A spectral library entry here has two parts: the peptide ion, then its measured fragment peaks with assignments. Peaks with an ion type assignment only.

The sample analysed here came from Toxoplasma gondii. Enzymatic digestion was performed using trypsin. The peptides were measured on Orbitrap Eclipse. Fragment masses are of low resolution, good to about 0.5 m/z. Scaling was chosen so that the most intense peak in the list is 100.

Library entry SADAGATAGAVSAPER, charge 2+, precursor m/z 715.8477
159.15 31 <b2>
175.18 44 <y1>
274.13 48 <b3>
384.20 32 <b5-H2O>
401.27 36 <y3>
556.36 22 <b7-H2O>
658.45 27 <y6>
707.25 36 <precursor-H2O 2+>
729.49 20 <y7>
786.53 100 <y8>
787.52 36 <y8 13C>
857.53 46 <y9>
958.60 66 <y10>
1029.58 22 <y11>
1086.73 50 <y12>
1087.73 38 <y12 13C>
Match confidence: 99%

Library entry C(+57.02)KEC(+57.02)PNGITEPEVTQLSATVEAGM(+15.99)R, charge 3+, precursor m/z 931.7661
175.15 20 <y1>
261.19 17 <a2>
272.23 47 <b2-NH3>
379.21 18 <y3>
450.30 23 <y4>
578.38 17 <b4>
579.29 30 <y5>
678.44 26 <y6>
708.45 26 <b12 2+>
779.54 53 <y7>
780.57 27 <y7 13C>
799.63 25 <b14-H2O 2+>
850.53 55 <y8>
851.57 20 <y8 13C>
867.72 24 <y16 2+>
937.56 100 <y9>
938.65 47 <y9 13C>
959.57 26 <b8>
1050.67 39 <y10>
1051.70 22 <y10 13C>
1172.67 17 <b21 2+ or b10-NH3>
1178.73 23 <y11>
1189.59 38 <b10>
1190.61 25 <b10 13C>
1279.65 24 <y12>
1280.74 23 <y12 13C>
Match confidence: 99%

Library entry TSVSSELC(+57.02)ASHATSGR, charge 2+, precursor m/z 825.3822
110.07 54 <imm H>
175.17 61 <y1>
189.15 34 <b2>
420.18 23 <y4>
628.46 40 <y6>
682.12 94 <y13 2+>
704.46 49 <b7>
769.37 43 <y8-NH3>
786.32 42 <y8>
816.64 100 <precursor-H2O 2+>
946.45 100 <y9>
947.50 33 <y9 13C>
1059.57 43 <y10>
1060.67 34 <y10 13C>
1275.65 36 <y12>
1276.67 23 <y12 13C>
1362.67 30 <y13>
Match confidence: 99%

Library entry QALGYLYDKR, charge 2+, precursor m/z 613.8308
86.04 34 <imm L/I>
136.02 24 <imm Y>
172.16 19 <a2>
175.15 23 <y1>
182.15 15 <b2-H2O>
200.16 24 <b2>
295.25 8 <b3-H2O>
296.18 21 <b3-NH3>
303.21 74 <y2>
313.33 13 <b3>
353.20 15 <b4-NH3>
516.29 13 <b5-NH3>
533.40 10 <b5>
581.28 58 <y4>
582.33 16 <y4 13C>
605.20 100 <precursor-H2O 2+>
694.55 43 <y5>
695.47 13 <y5 13C>
857.57 23 <y6>
914.61 49 <y7>
915.58 29 <y7 13C>
1027.68 34 <y8>
1028.72 24 <y8 13C>
Match confidence: 99%

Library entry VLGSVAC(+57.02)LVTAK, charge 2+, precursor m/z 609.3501
86.02 72 <imm L/I>
129.15 17 <y1-H2O>
147.19 11 <y1>
185.17 92 <a2>
213.17 43 <b2>
319.23 18 <y3>
339.32 19 <b4-H2O>
357.16 13 <b4>
418.28 11 <y4>
428.33 11 <a5>
531.46 12 <y5>
600.62 19 <precursor-H2O 2+>
691.59 22 <y6>
692.54 11 <y6 13C>
745.49 43 <y7-NH3>
746.44 11 <y7-NH3 13C>
762.54 47 <y7>
763.42 20 <y7 13C>
844.41 10 <y8-NH3>
861.57 13 <y8>
987.57 10 <y10-H2O>
1005.63 100 <y10>
1006.67 51 <y10 13C>
Match confidence: 99%